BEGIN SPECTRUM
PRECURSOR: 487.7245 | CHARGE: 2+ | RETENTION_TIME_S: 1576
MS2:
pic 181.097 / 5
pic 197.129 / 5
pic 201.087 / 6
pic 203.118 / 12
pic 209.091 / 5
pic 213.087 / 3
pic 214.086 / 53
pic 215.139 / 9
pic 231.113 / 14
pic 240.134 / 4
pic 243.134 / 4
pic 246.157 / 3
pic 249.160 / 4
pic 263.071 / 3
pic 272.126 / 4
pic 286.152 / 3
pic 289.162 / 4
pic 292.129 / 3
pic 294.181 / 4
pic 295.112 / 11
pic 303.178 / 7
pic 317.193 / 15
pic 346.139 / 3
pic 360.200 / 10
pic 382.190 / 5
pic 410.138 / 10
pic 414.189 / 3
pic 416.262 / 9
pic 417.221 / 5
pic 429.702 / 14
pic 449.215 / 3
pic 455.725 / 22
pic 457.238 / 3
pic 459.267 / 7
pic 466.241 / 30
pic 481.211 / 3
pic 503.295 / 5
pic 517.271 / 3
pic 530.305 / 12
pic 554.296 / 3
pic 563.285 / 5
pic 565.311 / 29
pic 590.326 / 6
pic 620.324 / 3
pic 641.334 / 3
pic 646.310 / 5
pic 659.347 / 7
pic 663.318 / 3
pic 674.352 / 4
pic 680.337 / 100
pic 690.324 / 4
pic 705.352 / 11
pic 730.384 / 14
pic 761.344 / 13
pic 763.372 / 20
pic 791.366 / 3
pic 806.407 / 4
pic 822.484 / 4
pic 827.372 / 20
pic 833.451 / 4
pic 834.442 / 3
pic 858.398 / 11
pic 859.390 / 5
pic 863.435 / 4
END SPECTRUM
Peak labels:
680.34	y5
466.24	y3
565.31	y4
455.73	parent-CH4SO++
827.37	y6
763.37	y6-CH4SO
231.11	b2-CH4SO
295.11	b2
410.14	b3
303.18	y2
382.19	y6-CH4SO++
346.14	b3-CH4SO
449.22	y3-NH3
286.15	y2-NH3
414.19	y6++
First choice: FM(ox)DVYQR (prob. 0.99)
Modified residues: oxidation on M2
Chemical formula: C43H63N11O13S
Calculated monoisotopic mass: 973.4328 Da
Precursor mass error: +1.7 ppm
Share of listed intensity explained: 45%
Cleavages seen: 5 of 6
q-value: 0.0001
Source protein: Vascular endothelial growth factor A, long form (VEGFA, P15692)
Location: 223-229
Neutral mass: 973.434 Da
Order taken from the database: Q6-R7

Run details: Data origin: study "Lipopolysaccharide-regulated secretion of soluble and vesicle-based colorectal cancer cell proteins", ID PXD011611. The sample material stems from Homo sapiens. Cleaved with trypsin. Recorded with HCD fragmentation (instrument: Q Exactive).